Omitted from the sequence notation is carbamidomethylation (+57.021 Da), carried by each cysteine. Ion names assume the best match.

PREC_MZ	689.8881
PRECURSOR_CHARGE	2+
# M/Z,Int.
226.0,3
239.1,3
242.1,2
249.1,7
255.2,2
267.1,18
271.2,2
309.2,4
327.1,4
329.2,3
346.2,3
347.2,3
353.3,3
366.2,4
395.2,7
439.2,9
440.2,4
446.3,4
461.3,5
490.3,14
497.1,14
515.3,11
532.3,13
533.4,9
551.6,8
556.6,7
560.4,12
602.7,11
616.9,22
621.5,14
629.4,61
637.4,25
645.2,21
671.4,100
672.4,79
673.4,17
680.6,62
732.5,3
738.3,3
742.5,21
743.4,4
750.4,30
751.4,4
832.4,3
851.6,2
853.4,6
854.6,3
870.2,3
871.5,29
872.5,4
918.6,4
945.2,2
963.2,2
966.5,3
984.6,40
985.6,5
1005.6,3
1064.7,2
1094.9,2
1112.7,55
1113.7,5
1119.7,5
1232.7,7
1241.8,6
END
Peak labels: 461.3: y4 | 532.3: y5 | 629.4: y6 | 742.5: y7 | 871.5: y8 | 984.6: y9 | 1112.7: y10 | 1241.8: y11 | 621.5: y11²⁺ | 267.1: b2 | 395.2: b3 | 637.4: b5 | 750.4: b6 | 918.6: b8 | 1005.6: b9 | 1119.7: b10 | 560.4: b10²⁺ | 1232.7: b11 | 616.9: b11²⁺ | 242.1: y2-H2O | 515.3: y5-NH3 | 853.4: y8-H2O | 966.5: y9-H2O | 249.1: b2-H2O | 490.3: b4-H2O | 732.5: b6-H2O | 239.1: a2 | 680.6: prec-H2O²⁺ | 743.4: y7 iso1 | 751.4: b6 iso1 | 872.5: y8 iso1 | 985.6: y9 iso1 | 1113.7: y10 iso1
Best hit: HEKLELPASNIK
Estimated probability: 0.99
Modifications: none; Elemental formula: C61H103N17O19; Calculated monoisotopic mass: 1377.7616 Da; Precursor mass error: +0.0 ppm; Explained intensity: 60%; Organism: Staphylococcus aureus; Stretches of unproven order: none

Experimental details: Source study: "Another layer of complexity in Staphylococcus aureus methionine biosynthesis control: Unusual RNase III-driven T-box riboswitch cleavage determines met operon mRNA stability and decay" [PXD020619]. Sample organism: Staphylococcus aureus subsp. aureus str. Newman. Sample conditions: strain: Newman; material: cells; medium: chemically defined medium without methionine; treatment: methionine addition after methionine deprivation; dose: 10 mM methionine. The protein sample was treated with trypsin for digestion. MS2 resolution: low (0.5 m/z tolerance).